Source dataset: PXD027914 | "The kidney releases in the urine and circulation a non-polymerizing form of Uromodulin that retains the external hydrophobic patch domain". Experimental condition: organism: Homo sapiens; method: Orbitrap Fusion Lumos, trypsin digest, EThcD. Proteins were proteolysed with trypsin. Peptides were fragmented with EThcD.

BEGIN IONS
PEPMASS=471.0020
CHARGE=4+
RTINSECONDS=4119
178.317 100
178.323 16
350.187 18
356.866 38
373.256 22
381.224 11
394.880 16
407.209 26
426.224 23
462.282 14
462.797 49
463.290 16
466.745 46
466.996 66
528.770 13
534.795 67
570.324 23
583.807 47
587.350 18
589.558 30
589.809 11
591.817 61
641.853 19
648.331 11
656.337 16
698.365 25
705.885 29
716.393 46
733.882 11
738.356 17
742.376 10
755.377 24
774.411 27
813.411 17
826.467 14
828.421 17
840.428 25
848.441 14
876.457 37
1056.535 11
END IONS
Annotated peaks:
- y9²⁺, 534.795
- y9³⁺, 356.866
- y10²⁺ +N, 591.817
- y10³⁺, 394.880
- y11²⁺ +E, 656.337
- y15²⁺, 848.441
- z7, 826.467
- z10²⁺ +NPE, 583.807
- z11²⁺ +E, 648.331
- z13²⁺ +DV, 755.377
- z15²⁺ +LG, 840.428
- b6, 570.324
- b7²⁺ +E, 350.187
- b8 +N, 813.411
- b8²⁺, 407.209
- c4, 373.256
- c6 +DV, 587.350
- c7 +E, 716.393
- c10 +NPE, 1056.535
- c10²⁺, 528.770
- c12²⁺ +LI, 641.853
- c14²⁺ +QH, 774.411
- c16²⁺ +FG, 876.457
- prec-NH3⁴⁺, 466.745
- prec-NH3⁴⁺ M+1, 466.996
Candidate peptides:
* KGLGDVENPELIQHFGK (prob. 0.99)
Elemental formula: C84H133N23O26
Error: -0.2 ppm
Intensity explained: 66%
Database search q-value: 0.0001
Precursor neutral mass: 1879.979 Da
Residues whose order the peaks leave open: K1-G2, L3-G4, D5-V6, P9-E10, Q13-H14, F15-G16